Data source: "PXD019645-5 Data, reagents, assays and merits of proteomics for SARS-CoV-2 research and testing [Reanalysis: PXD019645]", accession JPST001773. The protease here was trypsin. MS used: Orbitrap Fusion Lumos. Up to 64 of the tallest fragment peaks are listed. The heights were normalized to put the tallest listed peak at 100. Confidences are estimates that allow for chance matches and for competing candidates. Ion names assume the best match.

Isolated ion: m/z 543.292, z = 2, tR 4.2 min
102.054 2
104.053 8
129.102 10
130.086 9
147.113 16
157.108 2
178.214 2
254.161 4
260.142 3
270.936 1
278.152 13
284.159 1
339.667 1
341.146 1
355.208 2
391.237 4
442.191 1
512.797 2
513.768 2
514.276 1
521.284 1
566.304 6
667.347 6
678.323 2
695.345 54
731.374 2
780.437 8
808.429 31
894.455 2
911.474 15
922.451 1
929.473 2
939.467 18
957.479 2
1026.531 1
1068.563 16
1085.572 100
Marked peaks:
147.11 y1+
278.15 y2+
391.24 y3+
731.37 y6+
929.47 y8+
254.16 b2+
355.21 b3+
695.35 b6+
808.43 b7+
939.47 b8+
129.10 y1-H2O+
130.09 y1-NH3+
260.14 y2-H2O+
678.32 b6-NH3+
339.67 b6-NH3++
922.45 b8-NH3+
667.35 a6+
780.44 a7+
911.47 a8+
1085.57 precursor+
341.15 int(PDQ)
442.19 int(TPDQ)
104.05 imm. M
Interpretation: RPTPDQLMK (confident)
Theoretical neutral mass: 1084.5699 Da
Cleavages seen: 6 of 8
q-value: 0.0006
Observed mass: 1084.569 Da